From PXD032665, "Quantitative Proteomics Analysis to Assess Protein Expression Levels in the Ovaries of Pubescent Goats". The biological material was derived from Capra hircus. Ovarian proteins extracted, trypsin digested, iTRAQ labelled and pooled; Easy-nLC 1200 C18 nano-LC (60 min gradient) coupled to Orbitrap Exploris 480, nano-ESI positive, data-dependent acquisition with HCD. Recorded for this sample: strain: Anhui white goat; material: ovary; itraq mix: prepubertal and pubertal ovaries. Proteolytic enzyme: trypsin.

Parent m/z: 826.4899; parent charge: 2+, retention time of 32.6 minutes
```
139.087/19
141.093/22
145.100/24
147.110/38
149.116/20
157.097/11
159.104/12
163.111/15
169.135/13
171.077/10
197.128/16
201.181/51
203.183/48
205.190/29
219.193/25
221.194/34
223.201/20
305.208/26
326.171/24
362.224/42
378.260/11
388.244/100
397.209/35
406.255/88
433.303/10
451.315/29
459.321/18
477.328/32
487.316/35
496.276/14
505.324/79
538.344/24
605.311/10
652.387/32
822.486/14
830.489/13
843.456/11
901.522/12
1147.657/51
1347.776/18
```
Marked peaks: b1 at 406.255, b2 at 505.324, y8 at 1147.657, b2-H2O at 487.316, y3 at 652.387, a2 at 477.328, y1 at 451.315, whole tag at 305.208, int(PVE) at 326.171, y2 at 538.344, int(PVEAV) at 496.276, y5 at 822.486, b5 at 830.489, b6 at 901.522, a1 at 378.260, y1-H2O at 433.303
Assignment: (itraq8)-TVPVEAVNSK(itraq8), probability 0.99
Monoisotopic mass: 1650.9766 Da
Precursor mass error: -6.9 ppm
Explained intensity: 44%
Cleavages seen: 7 of 9
Observed mass: 1650.965 Da
Order taken from the database: P3-E5